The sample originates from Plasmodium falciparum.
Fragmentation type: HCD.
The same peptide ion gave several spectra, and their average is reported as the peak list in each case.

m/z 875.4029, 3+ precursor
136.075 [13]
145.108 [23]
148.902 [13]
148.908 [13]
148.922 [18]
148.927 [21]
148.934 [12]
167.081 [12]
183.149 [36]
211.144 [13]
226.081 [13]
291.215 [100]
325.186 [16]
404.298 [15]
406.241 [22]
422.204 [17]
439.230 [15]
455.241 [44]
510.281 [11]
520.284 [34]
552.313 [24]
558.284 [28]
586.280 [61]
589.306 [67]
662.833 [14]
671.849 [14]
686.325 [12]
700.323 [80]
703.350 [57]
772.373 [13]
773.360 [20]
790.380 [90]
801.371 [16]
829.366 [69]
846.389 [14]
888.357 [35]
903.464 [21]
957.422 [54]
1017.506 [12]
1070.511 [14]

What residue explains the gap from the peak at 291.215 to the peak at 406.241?
The gap is 115.026, which matches aspartate (D), residue mass 115.027.

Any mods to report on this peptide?
Yes. To report: an iTRAQ 4-plex tag on the N-terminus, phosphorylation on S16 and an iTRAQ 4-plex tag on K19.

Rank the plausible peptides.
(itraq4)-YFMNEQLDPINNLSNS(ph)NDK(itraq4)
Posterior probability: 99%

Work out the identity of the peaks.
291.215 is y1, 406.241 is y2, 520.284 is y3, 888.357 is y6, 455.241 is b2, 586.280 is b3, 700.323 is b4, 829.366 is b5, 957.422 is b6, 1070.511 is b7, 589.306 is y4-H3PO4, 703.350 is y5-H3PO4, 790.380 is y6-H3PO4, 903.464 is y7-H3PO4, 1017.506 is y8-H3PO4, 558.284 is a3, 801.371 is a5, 183.149 is PI-CO internal, 211.144 is PI internal, 325.186 is PIN internal, 439.230 is PINN internal, 552.313 is PINNL internal, 136.075 is imm. Y, 145.108 is whole tag

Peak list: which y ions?
y1, y2, y3 and y6.

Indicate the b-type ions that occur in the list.
b2, b3, b4, b5, b6 and b7.